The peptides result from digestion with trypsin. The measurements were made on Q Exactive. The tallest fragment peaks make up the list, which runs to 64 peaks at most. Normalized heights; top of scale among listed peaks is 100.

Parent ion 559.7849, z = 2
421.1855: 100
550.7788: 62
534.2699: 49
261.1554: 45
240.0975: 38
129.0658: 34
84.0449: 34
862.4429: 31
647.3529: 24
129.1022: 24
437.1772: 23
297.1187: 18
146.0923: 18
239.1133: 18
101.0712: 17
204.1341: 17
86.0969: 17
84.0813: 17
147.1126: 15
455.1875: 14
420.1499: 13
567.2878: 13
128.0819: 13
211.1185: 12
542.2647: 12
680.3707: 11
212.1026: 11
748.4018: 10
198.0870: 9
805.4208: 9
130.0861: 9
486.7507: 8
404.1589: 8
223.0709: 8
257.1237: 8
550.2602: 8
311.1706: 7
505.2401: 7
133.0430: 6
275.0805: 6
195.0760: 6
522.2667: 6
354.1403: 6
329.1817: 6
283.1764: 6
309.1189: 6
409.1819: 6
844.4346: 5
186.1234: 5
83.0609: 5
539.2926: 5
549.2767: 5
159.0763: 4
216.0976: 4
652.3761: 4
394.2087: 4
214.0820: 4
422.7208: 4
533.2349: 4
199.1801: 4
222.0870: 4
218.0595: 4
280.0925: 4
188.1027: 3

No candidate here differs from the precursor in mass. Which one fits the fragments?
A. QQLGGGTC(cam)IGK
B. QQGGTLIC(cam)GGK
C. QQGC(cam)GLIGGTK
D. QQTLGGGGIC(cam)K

Option B. Matched ions (b and y): 4 for A, 10 for B, 4 for C and 4 for D.

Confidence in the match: very strong
Peak annotations: [(147.1126, "y1"), (204.1341, "y2"), (261.1554, "y3"), (421.1855, "y4"), (534.2699, "y5"), (647.3529, "y6"), (748.4018, "y7"), (805.4208, "y8"), (862.4429, "y9"), (257.1237, "b2"), (129.1022, "y1-H2O"), (130.0861, "y1-NH3"), (186.1234, "y2-H2O"), (404.1589, "y4-NH3"), (394.2087, "y8-H2O^2+"), (844.4346, "y9-H2O"), (422.7208, "y9-H2O^2+"), (486.7507, "y10-H2O^2+"), (239.1133, "b2-H2O"), (240.0975, "b2-NH3"), (297.1187, "b3-NH3"), (354.1403, "b4-NH3"), (455.1875, "b5-NH3"), (567.2878, "b6-H2O"), (680.3707, "b7-H2O"), (101.0712, "a1"), (550.7788, "precursor-H2O^2+"), (159.0763, "int. GT"), (198.0870, "int. GGT-H2O"), (216.0976, "int. GGT"), (218.0595, "int. C(cam)G"), (275.0805, "int. C(cam)GG"), (329.1817, "int. GGTL"), (84.0449, "immonium Q-NH3"), (84.0813, "immonium K-NH3"), (86.0969, "immonium L/I"), (133.0430, "immonium C(cam)")]